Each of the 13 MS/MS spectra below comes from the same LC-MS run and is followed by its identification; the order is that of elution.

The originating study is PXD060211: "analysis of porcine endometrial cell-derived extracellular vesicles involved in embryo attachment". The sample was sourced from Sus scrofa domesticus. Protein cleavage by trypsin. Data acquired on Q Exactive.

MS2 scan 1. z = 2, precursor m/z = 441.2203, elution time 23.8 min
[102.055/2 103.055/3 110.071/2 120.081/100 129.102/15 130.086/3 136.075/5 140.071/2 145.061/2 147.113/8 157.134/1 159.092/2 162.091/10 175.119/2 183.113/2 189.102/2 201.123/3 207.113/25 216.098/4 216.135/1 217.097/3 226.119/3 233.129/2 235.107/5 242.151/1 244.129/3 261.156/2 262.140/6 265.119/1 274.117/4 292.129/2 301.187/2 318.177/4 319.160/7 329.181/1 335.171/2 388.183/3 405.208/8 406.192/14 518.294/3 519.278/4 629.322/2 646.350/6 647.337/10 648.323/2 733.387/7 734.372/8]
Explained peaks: [(147.113, "y1"), (262.140, "y2"), (319.160, "y3"), (406.192, "y4"), (519.278, "y5"), (647.337, "y7"), (734.372, "y8"), (235.107, "b2"), (292.129, "b3"), (129.102, "y1-18"), (130.086, "y1-17"), (244.129, "y2-18"), (388.183, "y4-18"), (629.322, "y7-18"), (217.097, "b2-18"), (274.117, "b3-18"), (207.113, "a2"), (145.061, "internal SG"), (183.113, "internal IS-18"), (201.123, "internal IS"), (216.098, "internal SGA"), (242.151, "internal GAI"), (329.181, "internal SGAI"), (120.081, "imm F")]
Peptide: FSGAISGN(deam)K
Confidence: high, 95%
PTMs: deamidation on N8 | Bonds covered: 8 of 8 | Order not fixed by the main ion series: none

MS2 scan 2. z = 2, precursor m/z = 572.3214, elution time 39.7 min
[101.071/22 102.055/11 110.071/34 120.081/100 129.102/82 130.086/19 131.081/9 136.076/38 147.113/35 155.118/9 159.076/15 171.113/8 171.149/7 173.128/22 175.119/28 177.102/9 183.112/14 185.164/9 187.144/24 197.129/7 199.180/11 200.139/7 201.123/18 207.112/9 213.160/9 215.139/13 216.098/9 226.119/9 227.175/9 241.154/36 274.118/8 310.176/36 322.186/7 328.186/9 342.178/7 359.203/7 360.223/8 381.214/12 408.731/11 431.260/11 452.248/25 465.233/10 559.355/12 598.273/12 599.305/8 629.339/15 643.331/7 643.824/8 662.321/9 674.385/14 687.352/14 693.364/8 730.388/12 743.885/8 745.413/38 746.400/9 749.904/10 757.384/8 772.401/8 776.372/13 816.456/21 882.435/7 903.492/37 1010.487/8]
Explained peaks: [(147.113, "y1"), (360.223, "y3"), (431.260, "y4"), (559.355, "y5"), (674.385, "y6"), (745.413, "y7"), (816.456, "y8"), (408.731, "y8^2+"), (903.492, "y9"), (452.248, "y9^2+"), (241.154, "b2"), (328.186, "b3"), (129.102, "y1-18"), (130.086, "y1-17"), (310.176, "b3-18"), (381.214, "b4-18"), (213.160, "a2")]
Peptide: (fo)-VLSAADKANVK
Confidence: high, 85%
PTMs: formylation on the N-terminus | Bonds covered: 8 of 10 | Order not fixed by the main ion series: V1-L2, N9-V10

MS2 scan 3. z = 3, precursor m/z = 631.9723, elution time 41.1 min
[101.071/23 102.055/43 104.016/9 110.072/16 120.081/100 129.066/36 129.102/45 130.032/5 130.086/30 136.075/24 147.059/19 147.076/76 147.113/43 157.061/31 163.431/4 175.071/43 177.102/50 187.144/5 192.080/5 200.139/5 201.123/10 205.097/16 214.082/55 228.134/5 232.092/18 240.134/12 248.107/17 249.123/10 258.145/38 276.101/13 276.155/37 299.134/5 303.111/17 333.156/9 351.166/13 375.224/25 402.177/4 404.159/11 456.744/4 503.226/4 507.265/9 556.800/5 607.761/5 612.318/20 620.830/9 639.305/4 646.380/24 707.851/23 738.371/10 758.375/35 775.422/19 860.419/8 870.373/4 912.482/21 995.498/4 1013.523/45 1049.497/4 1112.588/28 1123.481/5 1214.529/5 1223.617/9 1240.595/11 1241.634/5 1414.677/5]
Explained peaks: [(147.113, "y1"), (276.155, "y2"), (375.224, "y3"), (646.380, "y6"), (775.422, "y7"), (912.482, "y8"), (456.744, "y8^2+"), (1013.523, "y9"), (507.265, "y9^2+"), (1112.588, "y10"), (556.800, "y10^2+"), (620.830, "y11^2+"), (707.851, "y12^2+"), (758.375, "y13^2+"), (860.419, "y15^2+"), (175.071, "b2"), (232.092, "b3"), (129.102, "y1-18"), (130.086, "y1-17"), (258.145, "y2-18"), (1223.617, "y11-17"), (612.318, "y11-17^2+"), (157.061, "b2-18"), (214.082, "b3-18"), (147.076, "a2"), (177.102, "internal GF-28"), (200.139, "internal QV-28"), (201.123, "internal VT"), (205.097, "internal GF"), (228.134, "internal QV"), (248.107, "internal TC[+71.0371]-28"), (249.123, "internal FT"), (276.101, "internal TC[+71.0371]"), (303.111, "internal C[+71.0371]Q"), (402.177, "internal C[+71.0371]QV"), (404.159, "internal TC[+71.0371]Q"), (503.226, "internal TC[+71.0371]QV"), (101.071, "imm Q"), (102.055, "imm E"), (110.072, "imm H"), (120.081, "imm F")]
Peptide: SSGFTC[+71.0371]QVTHEGTIVEK
Confidence: high, 90%

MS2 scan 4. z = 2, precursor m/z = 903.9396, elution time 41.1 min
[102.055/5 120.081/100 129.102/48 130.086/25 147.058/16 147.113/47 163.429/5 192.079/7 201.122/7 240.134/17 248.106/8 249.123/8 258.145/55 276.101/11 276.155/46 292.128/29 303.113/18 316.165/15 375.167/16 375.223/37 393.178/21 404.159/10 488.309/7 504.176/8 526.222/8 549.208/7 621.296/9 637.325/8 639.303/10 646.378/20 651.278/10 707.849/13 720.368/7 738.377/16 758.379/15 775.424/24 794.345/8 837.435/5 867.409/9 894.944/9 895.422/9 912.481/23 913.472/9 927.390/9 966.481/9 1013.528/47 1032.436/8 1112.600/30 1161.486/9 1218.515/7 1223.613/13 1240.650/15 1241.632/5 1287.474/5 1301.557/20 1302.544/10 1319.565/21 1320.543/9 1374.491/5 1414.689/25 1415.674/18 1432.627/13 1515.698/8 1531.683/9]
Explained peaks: [(147.113, "y1"), (276.155, "y2"), (375.223, "y3"), (488.309, "y4"), (646.378, "y6"), (775.424, "y7"), (912.481, "y8"), (1013.528, "y9"), (1112.600, "y10"), (1240.650, "y11"), (1414.689, "y12"), (707.849, "y12^2+"), (758.379, "y13^2+"), (292.128, "b3"), (393.178, "b4"), (794.345, "b7"), (1161.486, "b10"), (1218.515, "b11"), (1319.565, "b12"), (1432.627, "b13"), (129.102, "y1-18"), (130.086, "y1-17"), (258.145, "y2-18"), (1223.613, "y11-17"), (375.167, "b4-18"), (549.208, "b5-18"), (1301.557, "b12-18"), (1302.544, "b12-17"), (651.278, "b12-18^2+"), (894.944, "precursor-18^2+"), (895.422, "precursor-17^2+"), (201.122, "internal VT"), (248.106, "internal TC[+71.0371]-28"), (249.123, "internal FT"), (276.101, "internal TC[+71.0371]"), (303.113, "internal C[+71.0371]Q"), (404.159, "internal TC[+71.0371]Q"), (102.055, "imm E"), (120.081, "imm F")]
Peptide: SGFTC[+71.0371]QVTHEGTIVEK
Confidence: high, 90%

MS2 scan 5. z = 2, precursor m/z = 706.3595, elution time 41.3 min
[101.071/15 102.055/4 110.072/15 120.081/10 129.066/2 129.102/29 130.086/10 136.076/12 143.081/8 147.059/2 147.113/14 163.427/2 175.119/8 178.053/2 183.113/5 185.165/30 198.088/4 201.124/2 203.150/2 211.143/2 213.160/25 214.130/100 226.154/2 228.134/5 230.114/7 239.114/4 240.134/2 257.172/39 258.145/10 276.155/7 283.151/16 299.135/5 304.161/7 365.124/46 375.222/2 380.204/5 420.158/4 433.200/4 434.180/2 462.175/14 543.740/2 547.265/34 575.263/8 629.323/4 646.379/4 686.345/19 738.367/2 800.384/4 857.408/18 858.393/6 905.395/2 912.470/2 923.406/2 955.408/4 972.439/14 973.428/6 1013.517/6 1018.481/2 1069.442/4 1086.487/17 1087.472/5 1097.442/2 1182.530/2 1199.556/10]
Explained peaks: [(175.119, "y1"), (304.161, "y2"), (433.200, "y3"), (629.323, "y5"), (686.345, "y6"), (800.384, "y7"), (857.408, "y8"), (972.439, "y9"), (1086.487, "y10"), (543.740, "y10^2+"), (1199.556, "y11"), (213.160, "b2"), (955.408, "y9-17"), (1069.442, "y10-17"), (1182.530, "y11-17"), (185.165, "a2"), (102.055, "imm E")]
Peptide: LVINN(deam)GNGPVEER
Confidence: high, 95%
PTMs: deamidation on N5 | Bonds covered: 10 of 12 | Order not fixed by the main ion series: L1-V2, P9-V10

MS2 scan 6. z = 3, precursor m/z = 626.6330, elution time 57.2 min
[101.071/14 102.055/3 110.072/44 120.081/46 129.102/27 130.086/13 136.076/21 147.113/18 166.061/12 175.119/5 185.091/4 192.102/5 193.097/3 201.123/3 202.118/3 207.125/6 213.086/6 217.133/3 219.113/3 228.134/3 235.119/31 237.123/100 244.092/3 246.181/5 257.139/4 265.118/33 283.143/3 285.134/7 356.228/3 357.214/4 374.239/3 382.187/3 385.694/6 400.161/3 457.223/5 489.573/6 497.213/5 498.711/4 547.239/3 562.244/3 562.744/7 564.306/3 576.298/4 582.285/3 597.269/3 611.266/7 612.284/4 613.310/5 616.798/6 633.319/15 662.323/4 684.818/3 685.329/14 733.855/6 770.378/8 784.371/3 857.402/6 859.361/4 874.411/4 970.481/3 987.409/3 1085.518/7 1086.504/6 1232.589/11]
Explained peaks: [(147.113, "y1"), (246.181, "y2"), (374.239, "y3"), (576.298, "y5"), (633.319, "y6"), (770.378, "y7"), (385.694, "y7^2+"), (857.402, "y8"), (1085.518, "y10"), (1232.589, "y11"), (616.798, "y11^2+"), (685.329, "y12^2+"), (733.855, "y13^2+"), (489.573, "y13^3+"), (265.118, "b2"), (129.102, "y1-18"), (130.086, "y1-17"), (356.228, "y3-18"), (357.214, "y3-17"), (237.123, "a2"), (201.123, "internal LS"), (207.125, "internal PH-28"), (228.134, "internal QV"), (235.119, "internal PH"), (244.092, "internal DQ"), (257.139, "internal HF-28"), (285.134, "internal HF"), (382.187, "internal FPH"), (400.161, "internal HFN(deam)"), (497.213, "internal PHFN(deam)"), (101.071, "imm Q"), (110.072, "imm H"), (120.081, "imm F"), (136.076, "imm Y")]
Peptide: TYFPHFN(deam)LSHGSDQVK
Confidence: very high, 98%
PTMs: deamidation on N7 | Bonds covered: 12 of 15 | Order not fixed by the main ion series: T1-Y2, N7-L8, S12-D13

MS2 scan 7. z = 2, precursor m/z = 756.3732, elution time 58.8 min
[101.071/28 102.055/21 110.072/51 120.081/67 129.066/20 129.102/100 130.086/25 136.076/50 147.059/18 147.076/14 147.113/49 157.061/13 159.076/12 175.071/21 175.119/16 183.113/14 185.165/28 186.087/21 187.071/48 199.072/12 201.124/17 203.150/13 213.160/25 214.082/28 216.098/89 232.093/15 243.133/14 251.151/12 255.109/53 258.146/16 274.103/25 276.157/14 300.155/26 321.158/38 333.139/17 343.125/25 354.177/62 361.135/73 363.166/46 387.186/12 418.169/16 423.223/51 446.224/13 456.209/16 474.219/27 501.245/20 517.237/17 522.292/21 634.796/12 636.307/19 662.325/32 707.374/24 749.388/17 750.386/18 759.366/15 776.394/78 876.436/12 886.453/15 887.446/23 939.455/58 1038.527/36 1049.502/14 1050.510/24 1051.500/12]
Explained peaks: [(147.113, "y1"), (321.158, "y2"), (636.307, "y5"), (749.388, "y6"), (886.453, "y7"), (1049.502, "y8"), (216.098, "b2"), (363.166, "b3"), (129.102, "y1-18"), (130.086, "y1-17"), (199.072, "b2-17"), (501.245, "internal YHLS"), (110.072, "imm H"), (120.081, "imm F"), (136.076, "imm Y"), (750.386, "y6 13C"), (1050.510, "y8 13C")]
Peptide: TNFVYHLSDLC[+71.0371]K as its M+1 isotope
Confidence: high, 90%

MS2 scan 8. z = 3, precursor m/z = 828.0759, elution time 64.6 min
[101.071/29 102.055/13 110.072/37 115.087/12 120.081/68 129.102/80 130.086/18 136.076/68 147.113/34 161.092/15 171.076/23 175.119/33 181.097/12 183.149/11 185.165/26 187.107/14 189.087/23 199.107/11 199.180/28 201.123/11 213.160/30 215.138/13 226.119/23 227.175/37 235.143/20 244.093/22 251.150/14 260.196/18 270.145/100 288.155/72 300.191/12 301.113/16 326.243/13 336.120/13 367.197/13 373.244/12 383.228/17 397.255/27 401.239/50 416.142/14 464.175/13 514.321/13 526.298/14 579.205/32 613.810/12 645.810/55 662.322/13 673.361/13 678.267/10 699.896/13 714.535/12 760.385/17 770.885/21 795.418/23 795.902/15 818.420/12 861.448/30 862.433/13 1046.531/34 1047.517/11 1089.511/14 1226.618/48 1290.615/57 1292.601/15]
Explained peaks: [(147.113, "y1"), (260.196, "y2"), (397.255, "y3"), (526.298, "y4"), (673.361, "y5"), (861.448, "y7"), (1046.531, "y9"), (1290.615, "y11"), (645.810, "y11^2+"), (189.087, "b2"), (288.155, "b3"), (401.239, "b4"), (514.321, "b5"), (129.102, "y1-18"), (130.086, "y1-17"), (1226.618, "y11-64"), (613.810, "y11-64^2+"), (171.076, "b2-18"), (270.145, "b3-18"), (383.228, "b4-18"), (161.092, "a2"), (373.244, "a4"), (185.165, "internal VL-28"), (187.107, "internal SV"), (199.180, "internal LI-28"), (213.160, "internal VL"), (227.175, "internal LI"), (244.093, "internal DQ"), (251.150, "internal HL"), (300.191, "internal SVL"), (301.113, "internal GDQ"), (326.243, "internal VLI"), (336.120, "internal YGD"), (416.142, "internal GDQD"), (464.175, "internal YGDQ"), (101.071, "imm Q"), (102.055, "imm E"), (110.072, "imm H"), (120.081, "imm F"), (136.076, "imm Y")]
Peptide: TSVLIVYGDQDPM(ox)GQTSFEHLK as its M+1 isotope
Confidence: high, 95%
PTMs: oxidation on M13 | Bonds covered: 12 of 21 | Order not fixed by the main ion series: T1-S2, V6-D11, P12-M13, G14-Q15, T16-S17

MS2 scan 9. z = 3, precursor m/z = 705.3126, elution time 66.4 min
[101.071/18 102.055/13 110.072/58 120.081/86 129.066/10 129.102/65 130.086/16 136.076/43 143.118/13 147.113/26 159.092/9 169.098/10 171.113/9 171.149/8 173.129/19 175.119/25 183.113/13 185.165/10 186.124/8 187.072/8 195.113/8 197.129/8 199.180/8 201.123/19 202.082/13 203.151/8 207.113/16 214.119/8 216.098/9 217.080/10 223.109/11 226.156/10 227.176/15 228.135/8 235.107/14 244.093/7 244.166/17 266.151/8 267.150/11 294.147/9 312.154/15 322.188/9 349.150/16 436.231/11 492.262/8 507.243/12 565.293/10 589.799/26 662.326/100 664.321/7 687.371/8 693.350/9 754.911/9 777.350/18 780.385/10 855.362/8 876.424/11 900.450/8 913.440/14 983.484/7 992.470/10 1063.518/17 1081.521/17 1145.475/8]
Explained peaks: [(147.113, "y1"), (294.147, "y2"), (1145.475, "y11"), (202.082, "b2"), (349.150, "b3"), (855.362, "b8"), (129.102, "y1-18"), (130.086, "y1-17"), (780.385, "y8-64"), (101.071, "imm Q"), (120.081, "imm F")]
Peptide: NSFFSSQGIADDSGATSFM(ox)K as its M+1 isotope
Confidence: high, 85%
PTMs: oxidation on M19 | Bonds covered: 6 of 19 | Order not fixed by the main ion series: N1-S2, F4-G8, A10-F18

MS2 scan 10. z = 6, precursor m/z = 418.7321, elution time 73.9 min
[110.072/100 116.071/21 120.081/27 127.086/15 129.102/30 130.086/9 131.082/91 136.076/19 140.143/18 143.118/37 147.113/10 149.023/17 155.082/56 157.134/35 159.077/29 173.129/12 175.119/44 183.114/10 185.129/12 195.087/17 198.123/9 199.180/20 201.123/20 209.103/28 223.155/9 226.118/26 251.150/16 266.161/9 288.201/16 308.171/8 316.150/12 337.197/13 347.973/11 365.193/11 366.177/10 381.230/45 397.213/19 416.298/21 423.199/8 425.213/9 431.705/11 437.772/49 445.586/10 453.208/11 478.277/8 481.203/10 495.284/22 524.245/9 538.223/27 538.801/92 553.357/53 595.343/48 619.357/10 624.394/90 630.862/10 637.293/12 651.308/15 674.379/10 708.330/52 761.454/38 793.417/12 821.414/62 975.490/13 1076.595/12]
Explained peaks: [(175.119, "y1"), (288.201, "y2"), (416.298, "y3"), (553.357, "y4"), (624.394, "y5"), (761.454, "y6"), (381.230, "y6^2+"), (437.772, "y7^2+"), (495.284, "y8^2+"), (1076.595, "y9"), (538.801, "y9^2+"), (595.343, "y10^2+"), (630.862, "y11^2+"), (674.379, "y12^2+"), (365.193, "b4"), (478.277, "b5"), (708.330, "b7"), (821.414, "b8"), (975.490, "b10"), (143.118, "a2"), (337.197, "a4"), (793.417, "a8"), (127.086, "internal PG-28"), (131.082, "internal SA-28"), (155.082, "internal PG"), (157.134, "internal AL-28"), (159.077, "internal SA"), (173.129, "internal LS-28"), (183.114, "internal LS-18"), (185.129, "internal AL"), (195.087, "internal GH"), (201.123, "internal LS"), (209.103, "internal HA"), (223.155, "internal HL-28"), (226.118, "internal PGA"), (251.150, "internal HL"), (266.161, "internal HK"), (308.171, "internal GHL"), (316.150, "internal LSD"), (366.177, "internal HLD"), (423.199, "internal GHLD"), (453.208, "internal SDLH"), (481.203, "internal HLDD"), (110.072, "imm H")]
Peptide: AVGHLDDLPGALSALSDLHAHKLR as its M+1 isotope
Confidence: very high, 99%
PTMs: none | Bonds covered: 17 of 23 | Order not fixed by the main ion series: A1-H4, P9-G10, A11-L12

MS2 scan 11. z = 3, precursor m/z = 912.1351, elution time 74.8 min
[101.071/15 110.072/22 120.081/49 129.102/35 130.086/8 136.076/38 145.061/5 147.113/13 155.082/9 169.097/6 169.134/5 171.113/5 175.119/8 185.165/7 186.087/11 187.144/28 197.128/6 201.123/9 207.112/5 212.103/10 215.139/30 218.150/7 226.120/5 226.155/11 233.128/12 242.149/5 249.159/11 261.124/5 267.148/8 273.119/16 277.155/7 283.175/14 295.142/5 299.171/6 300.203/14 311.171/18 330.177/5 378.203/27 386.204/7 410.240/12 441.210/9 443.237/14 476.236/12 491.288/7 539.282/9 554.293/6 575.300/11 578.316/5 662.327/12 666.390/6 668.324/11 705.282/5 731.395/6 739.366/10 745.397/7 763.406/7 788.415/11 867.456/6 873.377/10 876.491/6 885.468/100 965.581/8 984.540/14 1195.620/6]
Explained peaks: [(147.113, "y1"), (218.150, "y2"), (476.236, "y4"), (575.300, "y5"), (731.395, "y7"), (788.415, "y8"), (885.468, "y9"), (443.237, "y9^2+"), (984.540, "y10"), (215.139, "b2"), (378.203, "b3"), (491.288, "b4"), (578.316, "b5"), (763.406, "b7"), (876.491, "b8"), (129.102, "y1-18"), (130.086, "y1-17"), (201.123, "y2-17"), (867.456, "y9-18"), (197.128, "b2-18"), (187.144, "a2"), (145.061, "internal SG"), (155.082, "internal PG"), (169.097, "internal PA"), (171.113, "internal IG"), (186.087, "internal GQ"), (212.103, "internal PGG"), (242.149, "internal QI"), (249.159, "internal IY-28"), (273.119, "internal SGQ"), (277.155, "internal IY"), (299.171, "internal GQI"), (311.171, "internal VPGG"), (386.204, "internal ISGQ"), (410.240, "internal PGGVV"), (441.210, "internal PASGQ"), (539.282, "internal PGGVVE"), (554.293, "internal PASGQL"), (101.071, "imm Q"), (136.076, "imm Y")]
Peptide: TIYISGQIGM(ox)DPASGQLVPGGVVEEAK as its M+2 isotope
Confidence: high, 95%
PTMs: oxidation on M10 | Bonds covered: 14 of 26 | Order not fixed by the main ion series: T1-I2, G6-Q7, G9-L17, G21-V22

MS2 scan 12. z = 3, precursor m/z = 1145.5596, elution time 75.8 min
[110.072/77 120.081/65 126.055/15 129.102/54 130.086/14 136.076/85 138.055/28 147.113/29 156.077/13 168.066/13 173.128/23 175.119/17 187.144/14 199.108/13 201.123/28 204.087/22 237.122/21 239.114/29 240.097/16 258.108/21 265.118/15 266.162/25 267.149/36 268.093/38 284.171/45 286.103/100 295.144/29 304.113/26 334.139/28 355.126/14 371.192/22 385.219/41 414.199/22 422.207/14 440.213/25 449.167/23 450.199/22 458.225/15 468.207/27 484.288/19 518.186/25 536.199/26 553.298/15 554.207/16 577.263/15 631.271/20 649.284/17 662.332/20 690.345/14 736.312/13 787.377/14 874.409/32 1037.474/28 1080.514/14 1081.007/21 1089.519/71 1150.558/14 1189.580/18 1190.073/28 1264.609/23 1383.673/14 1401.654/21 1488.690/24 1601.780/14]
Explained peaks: [(147.113, "y1"), (284.171, "y2"), (385.219, "y3"), (484.288, "y4"), (787.377, "y6"), (874.409, "y7"), (1037.474, "y8"), (1150.558, "y9"), (1264.609, "y10"), (1401.654, "y11"), (1488.690, "y12"), (1601.780, "y13"), (1089.519, "y18^2+"), (1189.580, "y20^2+"), (1383.673, "y24^2+"), (304.113, "b3"), (554.207, "b5"), (129.102, "y1-18"), (130.086, "y1-17"), (266.162, "y2-18"), (267.149, "y2-17"), (1080.514, "y18-18^2+"), (1081.007, "y18-17^2+"), (286.103, "b3-18"), (449.167, "b4-18"), (536.199, "b5-18"), (649.284, "b6-18"), (736.312, "b7-18"), (1190.073, "b22-17^2+"), (173.128, "internal SL-28"), (199.108, "internal PT"), (201.123, "internal SL"), (237.122, "internal TY-28"), (239.114, "internal TH"), (265.118, "internal TY"), (414.199, "internal PTSQ"), (577.263, "internal PTSQY"), (690.345, "internal PTSQYL"), (110.072, "imm H"), (136.076, "imm Y")]
Peptide: DSTYSLSSTLSLPTSQYLSHNLYSC[+71.0371]EVTHK as its M+2 isotope
Confidence: high, 90%

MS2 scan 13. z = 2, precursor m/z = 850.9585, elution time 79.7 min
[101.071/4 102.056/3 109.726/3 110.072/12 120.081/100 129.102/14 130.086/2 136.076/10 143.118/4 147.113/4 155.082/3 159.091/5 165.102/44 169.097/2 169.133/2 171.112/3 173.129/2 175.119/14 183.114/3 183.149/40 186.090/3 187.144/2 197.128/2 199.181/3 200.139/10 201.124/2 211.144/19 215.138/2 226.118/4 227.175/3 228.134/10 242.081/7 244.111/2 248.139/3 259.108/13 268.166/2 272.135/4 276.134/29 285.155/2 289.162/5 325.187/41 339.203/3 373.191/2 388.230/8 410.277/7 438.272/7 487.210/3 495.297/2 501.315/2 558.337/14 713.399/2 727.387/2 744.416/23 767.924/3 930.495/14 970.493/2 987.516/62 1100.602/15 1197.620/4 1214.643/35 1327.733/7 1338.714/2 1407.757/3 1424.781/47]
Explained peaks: [(175.119, "y1"), (289.162, "y2"), (388.230, "y3"), (501.315, "y4"), (558.337, "y5"), (744.416, "y6"), (930.495, "y7"), (987.516, "y8"), (1100.602, "y9"), (1214.643, "y10"), (1327.733, "y11"), (1424.781, "y12"), (276.134, "b2"), (373.191, "b3"), (713.399, "b6"), (272.135, "y2-17"), (727.387, "y6-17"), (970.493, "y8-17"), (1197.620, "y10-17"), (1407.757, "y12-17"), (259.108, "b2-17"), (248.139, "a2"), (143.118, "internal IG-28"), (171.112, "internal IG"), (183.149, "internal PI-28"), (200.139, "internal IN-28"), (211.144, "internal PI"), (226.118, "internal QP"), (228.134, "internal IN"), (285.155, "internal NIG"), (325.187, "internal PIN"), (339.203, "internal QPI"), (438.272, "internal PINI"), (487.210, "internal GWWG"), (495.297, "internal PINIG"), (101.071, "imm Q"), (120.081, "imm F"), (159.091, "imm W")]
Peptide: FQPINIGWWGIVNR as its M+1 isotope
Confidence: very high, 99%
PTMs: none | Bonds covered: 12 of 13 | Order not fixed by the main ion series: F1-Q2